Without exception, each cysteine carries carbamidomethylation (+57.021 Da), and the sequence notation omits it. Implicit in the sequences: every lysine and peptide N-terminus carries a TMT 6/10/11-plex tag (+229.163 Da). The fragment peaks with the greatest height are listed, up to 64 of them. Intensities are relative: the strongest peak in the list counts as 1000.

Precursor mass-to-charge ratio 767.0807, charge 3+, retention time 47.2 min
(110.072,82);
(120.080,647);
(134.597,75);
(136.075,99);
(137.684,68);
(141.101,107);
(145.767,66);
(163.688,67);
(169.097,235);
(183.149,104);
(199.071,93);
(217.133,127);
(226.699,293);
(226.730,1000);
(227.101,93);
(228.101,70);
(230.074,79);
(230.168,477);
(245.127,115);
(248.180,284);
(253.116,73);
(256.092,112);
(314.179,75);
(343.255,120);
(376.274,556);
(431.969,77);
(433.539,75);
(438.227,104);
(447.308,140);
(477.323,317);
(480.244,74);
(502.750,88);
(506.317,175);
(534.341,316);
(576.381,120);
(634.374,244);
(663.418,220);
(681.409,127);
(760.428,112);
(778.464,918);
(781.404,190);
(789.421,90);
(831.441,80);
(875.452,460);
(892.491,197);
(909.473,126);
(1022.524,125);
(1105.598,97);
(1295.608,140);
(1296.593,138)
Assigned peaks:
376.27 → y1
447.31 → y2
534.34 → y3
681.41 → y4
778.46 → y5
760.43 → b5
875.45 → b6
1022.52 → b7
1295.61 → b10
120.08 → Imm-F
230.17 → whole tag
1296.59 → b10 iso1
Possible identities:
1. FPTANDFGSEIIPFSAK (confidence 99%)
Chemical formula: C102[13C]8H165N21[15N]2O30
Calculated monoisotopic mass: 2298.2302 Da
Mass error: -4.3 ppm
Matched intensity: 42%
Bond coverage: 9 of 16
Measured neutral mass: 2298.220 Da
Probably co-isolated: LYQM[+15.9949]QQNGTLLFPAINVNDSVTK (4+), giving y2 477.32, b2 506.32, y3 576.38, b3 634.37, y4 663.42, b4 781.40, y6 892.49, b5 909.47, y8 1105.60

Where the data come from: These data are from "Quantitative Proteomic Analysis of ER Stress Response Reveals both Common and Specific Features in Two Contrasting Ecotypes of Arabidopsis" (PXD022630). Species: Arabidopsis thaliana. The sample: material: whole seedlings. Protease used: trypsin. Note that the data were acquired on Q Exactive with HCD fragmentation.